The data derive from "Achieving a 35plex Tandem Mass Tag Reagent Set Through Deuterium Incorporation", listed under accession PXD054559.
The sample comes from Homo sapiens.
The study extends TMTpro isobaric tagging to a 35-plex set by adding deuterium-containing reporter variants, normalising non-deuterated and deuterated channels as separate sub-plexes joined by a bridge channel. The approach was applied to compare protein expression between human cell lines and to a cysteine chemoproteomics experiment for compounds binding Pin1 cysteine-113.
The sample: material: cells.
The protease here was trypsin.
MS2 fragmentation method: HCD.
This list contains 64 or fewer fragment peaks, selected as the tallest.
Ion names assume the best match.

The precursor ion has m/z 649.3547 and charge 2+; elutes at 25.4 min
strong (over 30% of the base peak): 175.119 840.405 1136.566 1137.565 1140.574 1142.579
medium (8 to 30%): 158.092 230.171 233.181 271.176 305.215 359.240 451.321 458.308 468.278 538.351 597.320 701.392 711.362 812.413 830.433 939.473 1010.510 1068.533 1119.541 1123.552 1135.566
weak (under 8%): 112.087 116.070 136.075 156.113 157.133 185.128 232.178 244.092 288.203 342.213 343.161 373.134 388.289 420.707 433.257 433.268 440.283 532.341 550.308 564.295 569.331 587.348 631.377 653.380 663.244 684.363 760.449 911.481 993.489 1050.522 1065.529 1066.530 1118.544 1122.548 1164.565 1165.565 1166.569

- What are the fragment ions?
  y1 = 175.119, b4 = 840.405, y4 = 458.308, y6 = 701.392, cleaved tag = 305.215, b3 = 711.362, b5 = 939.473, b6 = 1010.510, y1-NH3 = 158.092, b1 = 468.278, b2 = 597.320, y7 = 830.433, y2-NH3 = 271.176, a4 = 812.413, y3 = 359.240, y6-NH3 = 684.363, b6-NH3 = 993.489, R-NH3 immonium = 112.087, y3-NH3 = 342.213, y2 = 288.203, y5 = 587.348, internal-ENE = 373.134, a1 = 440.283, internal-NEV = 343.161, Y immonium = 136.075, a5 = 911.481

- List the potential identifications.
  (tmtpro)-YENEVALR, probability 99%